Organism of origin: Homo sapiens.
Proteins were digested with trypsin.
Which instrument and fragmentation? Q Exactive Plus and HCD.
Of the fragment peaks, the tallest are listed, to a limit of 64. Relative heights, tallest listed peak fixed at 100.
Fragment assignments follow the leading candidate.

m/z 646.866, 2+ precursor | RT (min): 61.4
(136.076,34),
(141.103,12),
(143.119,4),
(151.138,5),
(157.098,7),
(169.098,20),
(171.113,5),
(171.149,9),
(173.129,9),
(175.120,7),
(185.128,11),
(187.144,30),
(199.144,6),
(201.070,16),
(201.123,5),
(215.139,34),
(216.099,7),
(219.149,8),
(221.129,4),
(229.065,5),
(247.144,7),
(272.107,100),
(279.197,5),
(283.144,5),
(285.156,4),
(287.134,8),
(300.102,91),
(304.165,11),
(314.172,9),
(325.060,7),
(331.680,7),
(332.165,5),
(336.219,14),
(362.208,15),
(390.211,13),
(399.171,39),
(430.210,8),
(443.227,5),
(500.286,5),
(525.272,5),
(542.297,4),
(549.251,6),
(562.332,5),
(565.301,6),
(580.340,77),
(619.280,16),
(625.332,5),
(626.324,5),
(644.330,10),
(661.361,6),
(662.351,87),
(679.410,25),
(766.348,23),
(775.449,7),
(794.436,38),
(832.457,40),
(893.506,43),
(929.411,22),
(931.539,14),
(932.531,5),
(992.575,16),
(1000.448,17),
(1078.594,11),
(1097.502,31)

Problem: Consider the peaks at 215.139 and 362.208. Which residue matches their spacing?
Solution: The distance between the peaks is 147.069, which fits the residue mass of phenylalanine (F), 147.068.

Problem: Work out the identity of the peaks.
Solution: y1 185.128, y5 565.301, y6 662.351, y6++ 331.680, y8 832.457, y10 1078.594, b2 215.139, b3 362.208, b5-H2O 500.286, a2 187.144, internal FVG 304.165

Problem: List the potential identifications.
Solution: TLFVGLPPPADR[Label:13C(6)15N(4)]
Confidence: 0.99

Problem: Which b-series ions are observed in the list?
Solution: b2 and b3.

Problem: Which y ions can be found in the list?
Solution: y1, y5, y6, y8 and y10.

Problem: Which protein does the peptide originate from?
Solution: Nuclear valosin-containing protein-like (NVL, O15381), residues 743 to 754.